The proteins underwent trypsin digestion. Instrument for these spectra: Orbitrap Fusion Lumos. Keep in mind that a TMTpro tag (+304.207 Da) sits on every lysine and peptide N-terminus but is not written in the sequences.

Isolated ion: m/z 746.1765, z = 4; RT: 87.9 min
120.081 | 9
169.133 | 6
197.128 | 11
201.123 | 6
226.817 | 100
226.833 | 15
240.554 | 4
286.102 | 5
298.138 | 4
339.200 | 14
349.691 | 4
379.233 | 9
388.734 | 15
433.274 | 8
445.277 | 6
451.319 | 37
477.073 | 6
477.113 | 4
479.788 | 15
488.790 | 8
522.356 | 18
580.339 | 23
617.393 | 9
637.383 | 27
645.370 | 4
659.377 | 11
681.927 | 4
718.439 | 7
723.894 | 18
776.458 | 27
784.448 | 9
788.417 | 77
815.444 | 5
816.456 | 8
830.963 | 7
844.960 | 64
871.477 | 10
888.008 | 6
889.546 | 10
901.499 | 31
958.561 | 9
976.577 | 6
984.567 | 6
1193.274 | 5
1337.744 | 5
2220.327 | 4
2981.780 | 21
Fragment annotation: {"120.081": "imm. F", "169.133": "int(PV-CO)", "197.128": "int(PV)", "201.123": "int(IS)", "451.319": "y1", "522.356": "y2", "637.383": "y3", "659.377": "b6 2+", "723.894": "b7 2+", "784.448": "y4", "788.417": "b8 2+", "844.960": "b9 2+", "871.477": "y5", "901.499": "b10 2+", "984.567": "y6"}
Best candidate: KMFSNTEELLPVISFN[Deamidated]AK
ID confidence: very high, 99%
Chemical formula: C118[13C]21H224N24[15N]6O38S
Calculated monoisotopic mass: 2980.6765 Da
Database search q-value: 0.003
Stretches of unproven order: K1-T6, P11-V12